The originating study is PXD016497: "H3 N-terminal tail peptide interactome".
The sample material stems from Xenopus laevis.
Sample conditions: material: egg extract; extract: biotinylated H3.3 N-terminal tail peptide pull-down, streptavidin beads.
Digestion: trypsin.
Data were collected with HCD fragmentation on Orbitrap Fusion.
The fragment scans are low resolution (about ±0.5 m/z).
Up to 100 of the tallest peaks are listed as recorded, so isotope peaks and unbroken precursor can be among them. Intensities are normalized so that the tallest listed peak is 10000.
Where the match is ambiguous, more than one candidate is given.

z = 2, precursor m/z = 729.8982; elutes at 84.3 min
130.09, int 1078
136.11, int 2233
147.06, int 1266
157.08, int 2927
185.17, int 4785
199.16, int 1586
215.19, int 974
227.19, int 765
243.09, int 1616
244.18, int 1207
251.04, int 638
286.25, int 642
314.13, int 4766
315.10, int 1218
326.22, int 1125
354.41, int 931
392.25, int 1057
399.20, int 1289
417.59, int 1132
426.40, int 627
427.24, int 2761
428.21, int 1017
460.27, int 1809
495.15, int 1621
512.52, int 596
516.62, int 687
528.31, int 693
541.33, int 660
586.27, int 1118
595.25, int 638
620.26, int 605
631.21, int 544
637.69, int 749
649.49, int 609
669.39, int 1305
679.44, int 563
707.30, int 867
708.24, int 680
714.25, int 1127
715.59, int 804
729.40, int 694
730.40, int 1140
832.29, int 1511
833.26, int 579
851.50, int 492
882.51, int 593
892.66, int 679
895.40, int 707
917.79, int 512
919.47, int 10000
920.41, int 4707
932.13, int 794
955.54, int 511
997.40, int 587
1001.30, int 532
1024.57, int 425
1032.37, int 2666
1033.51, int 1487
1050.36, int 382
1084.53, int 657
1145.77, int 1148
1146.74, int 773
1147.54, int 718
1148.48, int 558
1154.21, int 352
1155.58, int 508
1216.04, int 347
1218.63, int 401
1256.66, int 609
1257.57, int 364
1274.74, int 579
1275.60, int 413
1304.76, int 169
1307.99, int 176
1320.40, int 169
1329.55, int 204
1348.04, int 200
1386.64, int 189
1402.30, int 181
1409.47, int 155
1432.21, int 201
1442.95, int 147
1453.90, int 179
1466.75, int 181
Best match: ALEILPDLVCSSAK
ID confidence: firm, 99%
Alternative assignments: none
Mods: none | Chemical formula: C64H111N15O21S | Monoisotopic mass: 1457.7800 Da | Precursor mass error: +1.3 ppm | Explained intensity: 55% | Observed mass: 1457.782 Da | Residues whose order the peaks leave open: A1-L2, P6-D7, L8-V9, S11-A13
Fragment annotation:
m/z 919.47: y9
m/z 185.17: b2
m/z 314.13: b3
m/z 920.41: y9 isotope
m/z 157.08: a2
m/z 427.24: b4
m/z 1032.37: y10
m/z 460.27: y9++
m/z 495.15: y5
m/z 1033.51: y10 isotope
m/z 399.20: a4
m/z 147.06: y1
m/z 1145.77: y11
m/z 130.09: y1-NH3
m/z 392.25: y4
m/z 428.21: b4 isotope
m/z 354.41: y7++
m/z 707.30: y7
m/z 1146.74: y11 isotope
m/z 286.25: a3
m/z 1256.66: y12-H2O
m/z 1274.74: y12
m/z 1275.60: y12 isotope